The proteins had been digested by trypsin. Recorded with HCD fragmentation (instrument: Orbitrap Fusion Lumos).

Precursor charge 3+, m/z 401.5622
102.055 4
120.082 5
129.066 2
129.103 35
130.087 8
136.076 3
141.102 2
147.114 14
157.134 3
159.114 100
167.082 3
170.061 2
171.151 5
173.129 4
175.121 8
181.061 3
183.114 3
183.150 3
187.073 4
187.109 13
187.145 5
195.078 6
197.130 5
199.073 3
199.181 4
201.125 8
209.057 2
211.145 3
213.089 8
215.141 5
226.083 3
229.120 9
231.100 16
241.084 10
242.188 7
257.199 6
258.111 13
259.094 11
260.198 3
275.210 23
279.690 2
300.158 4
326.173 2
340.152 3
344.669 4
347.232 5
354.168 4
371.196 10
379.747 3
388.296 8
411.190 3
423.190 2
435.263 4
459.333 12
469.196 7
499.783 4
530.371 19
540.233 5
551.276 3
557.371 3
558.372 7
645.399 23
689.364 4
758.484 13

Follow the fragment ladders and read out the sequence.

The neutral mass of the precursor (m/z 401.5622, 3+) is 1201.665 Da.

y ions in order from the C-terminus, measured from water plus a proton (19.018):
y1 147.114: +128.096 = K
y2 275.210: +128.096 = K
y3 388.296: +113.086 = L/I
y4 459.333: +71.037 = A
y5 530.371: +71.038 = A
y6 645.399: +115.028 = a gap consistent with D
y7 758.484: +113.085 = L/I
From the last y ion to the intact peptide (MH+): 444.19 = an unread stretch

Combined: {444.19}L{115.028}AALKK. These steps give only the mass of each gap. L stands for leucine or isoleucine, which have the same mass.

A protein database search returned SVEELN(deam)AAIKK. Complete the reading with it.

SVEE weighs 444.186, for the gap of 444.19.
N(deam) weighs 115.027, for the gap of 115.028.
Peptide mass: 1201.655 Da (calculated).

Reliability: 99%
Identified fragments:
147.114 → y1 +K
275.210 → y2 +K
388.296 → y3 +I
459.333 → y4 +A
530.371 → y5 +A
645.399 → y6 +N(deam)
758.484 → y7 +L
379.747 → y7++
187.109 → b2 +SV
129.103 → y1-H2O
130.087 → y1-NH3
257.199 → y2-H2O
435.263 → y8-H2O++
499.783 → y9-H2O++
159.114 → a2
187.073 → internal-N(deam)A
201.125 → internal-VE-CO
229.120 → internal-VE
231.100 → internal-EE-CO
241.084 → internal-EE-H2O
242.188 → internal-IK
258.111 → internal-N(deam)AA
259.094 → internal-EE
300.158 → internal-LN(deam)A
371.196 → internal-LN(deam)AA
102.055 → Imm-E